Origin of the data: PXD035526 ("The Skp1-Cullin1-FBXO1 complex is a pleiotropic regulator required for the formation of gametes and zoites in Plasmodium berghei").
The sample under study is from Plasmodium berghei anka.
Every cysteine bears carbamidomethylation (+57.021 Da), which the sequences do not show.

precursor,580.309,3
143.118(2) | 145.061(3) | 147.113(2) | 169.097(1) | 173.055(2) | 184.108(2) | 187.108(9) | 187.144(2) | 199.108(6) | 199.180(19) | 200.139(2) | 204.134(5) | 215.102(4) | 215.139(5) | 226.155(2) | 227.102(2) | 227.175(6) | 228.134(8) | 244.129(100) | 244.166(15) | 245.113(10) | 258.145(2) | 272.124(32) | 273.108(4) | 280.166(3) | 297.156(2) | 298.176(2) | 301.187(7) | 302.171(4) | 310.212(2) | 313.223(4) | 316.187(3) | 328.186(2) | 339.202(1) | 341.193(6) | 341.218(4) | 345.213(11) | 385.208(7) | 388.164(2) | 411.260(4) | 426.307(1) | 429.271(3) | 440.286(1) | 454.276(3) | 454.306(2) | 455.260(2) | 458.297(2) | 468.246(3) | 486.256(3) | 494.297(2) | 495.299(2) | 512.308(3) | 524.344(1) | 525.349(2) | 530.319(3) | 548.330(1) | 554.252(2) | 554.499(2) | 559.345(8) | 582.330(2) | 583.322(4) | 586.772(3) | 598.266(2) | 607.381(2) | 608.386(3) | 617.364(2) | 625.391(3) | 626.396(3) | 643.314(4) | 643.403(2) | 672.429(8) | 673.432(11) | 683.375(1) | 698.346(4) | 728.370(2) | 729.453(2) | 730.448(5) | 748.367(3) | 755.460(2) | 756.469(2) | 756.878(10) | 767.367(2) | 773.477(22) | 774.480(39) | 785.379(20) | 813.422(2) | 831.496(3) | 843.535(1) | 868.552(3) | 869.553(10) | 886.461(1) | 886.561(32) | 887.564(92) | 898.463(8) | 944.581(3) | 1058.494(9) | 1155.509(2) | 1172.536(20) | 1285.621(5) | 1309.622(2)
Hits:
1. ILGGILNCISDELHGK - very high
PTMs: only the fixed ones; Intensity explained: 23%; Bonds covered: 15 of 15
What each peak is: 147.113 is y1; 204.134 is y2; 341.193 is y3; 454.276 is y4; 583.322 is y5; 698.346 is y6; 785.379 is y7; 898.463 is y8; 1058.494 is y9; 1172.536 is y10; 586.772 is y10 2+; 643.314 is y11 2+; 728.370 is y13 2+; 756.878 is y14 2+; 813.422 is y15 2+; 227.175 is b2; 341.218 is b4; 454.306 is b5; 187.108 is y2-NH3; 767.367 is y7-H2O; 1155.509 is y10-NH3; 748.367 is y14-NH3 2+; 199.180 is a2; 313.223 is a4; 426.307 is a5; 228.134 is internal LGG; 388.164 is internal LNC